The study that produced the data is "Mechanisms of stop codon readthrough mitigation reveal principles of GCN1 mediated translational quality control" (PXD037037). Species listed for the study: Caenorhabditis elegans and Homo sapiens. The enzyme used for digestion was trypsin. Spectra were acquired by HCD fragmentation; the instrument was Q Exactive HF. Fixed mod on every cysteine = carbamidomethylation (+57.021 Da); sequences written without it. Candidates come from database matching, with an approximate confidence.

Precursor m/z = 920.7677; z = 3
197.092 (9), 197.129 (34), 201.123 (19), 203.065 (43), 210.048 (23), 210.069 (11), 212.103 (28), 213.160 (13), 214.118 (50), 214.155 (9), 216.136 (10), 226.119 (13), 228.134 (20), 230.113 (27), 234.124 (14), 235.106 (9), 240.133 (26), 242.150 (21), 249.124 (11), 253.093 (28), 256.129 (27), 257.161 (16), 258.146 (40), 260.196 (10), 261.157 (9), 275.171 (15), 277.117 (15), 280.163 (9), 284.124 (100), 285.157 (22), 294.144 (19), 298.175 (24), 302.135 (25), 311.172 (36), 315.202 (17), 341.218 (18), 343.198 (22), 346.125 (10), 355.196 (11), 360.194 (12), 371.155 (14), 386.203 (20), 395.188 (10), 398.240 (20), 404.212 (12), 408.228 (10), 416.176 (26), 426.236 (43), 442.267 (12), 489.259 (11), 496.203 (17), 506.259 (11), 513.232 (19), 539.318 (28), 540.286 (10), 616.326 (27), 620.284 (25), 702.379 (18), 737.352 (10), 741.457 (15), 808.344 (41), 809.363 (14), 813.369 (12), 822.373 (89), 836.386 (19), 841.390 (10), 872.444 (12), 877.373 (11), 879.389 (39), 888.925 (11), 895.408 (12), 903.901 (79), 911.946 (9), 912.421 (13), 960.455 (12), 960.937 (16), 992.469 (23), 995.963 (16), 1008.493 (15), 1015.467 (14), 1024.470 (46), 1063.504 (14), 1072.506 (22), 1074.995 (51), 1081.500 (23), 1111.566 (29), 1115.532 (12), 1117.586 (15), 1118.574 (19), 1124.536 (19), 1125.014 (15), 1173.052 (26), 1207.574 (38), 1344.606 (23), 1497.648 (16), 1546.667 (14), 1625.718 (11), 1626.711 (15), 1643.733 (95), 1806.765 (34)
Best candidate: DSVNPVTGAIYPSDHGSALAGMSEEQK, confident
Monoisotopic mass: 2759.2708 Da
Matched intensity: 66%
Organism: Caenorhabditis elegans
Order not shown by the fragments: D1-S2, S13-D14, G16-S17, G21-M22, S23-E24, Q26-K27
Explained peaks:
b3-18 284.124
y16 1643.733
y16^2 822.373
y17^2 903.901
y21^2 1074.995
VN internal 214.118
y20^2 1024.470
b2 203.065
PVTGA internal 426.236
y7 808.344
y2-17 258.146
y8 879.389
y12 1207.574
VNP internal 311.172
PV internal 197.129
y17 1806.765
DH internal 253.093
NP internal 212.103
PVTGAI internal 539.318
TGA internal 230.113
y23^2 1173.052
b4 416.176
y5 620.284
b3 302.135
PVT internal 298.175
y9 992.469
y13 1344.606
TGAI internal 343.198
GAI internal 242.150
y3-18 386.203
y22^2 1124.536
b5 513.232
VT internal 201.123
b5-17 496.203
y2-18 257.161
y19^2 995.963
y16-17 1626.711
y2 275.171
y15 1546.667
y10 1063.504
y20-18^2 1015.467
y16-18^2 813.369
y3 404.212
y22-18^2 1115.532
y18^2 960.455
PVTG internal 355.196
y16-18 1625.718
SEE internal 346.125
b9 841.390
PVT-18 internal 280.163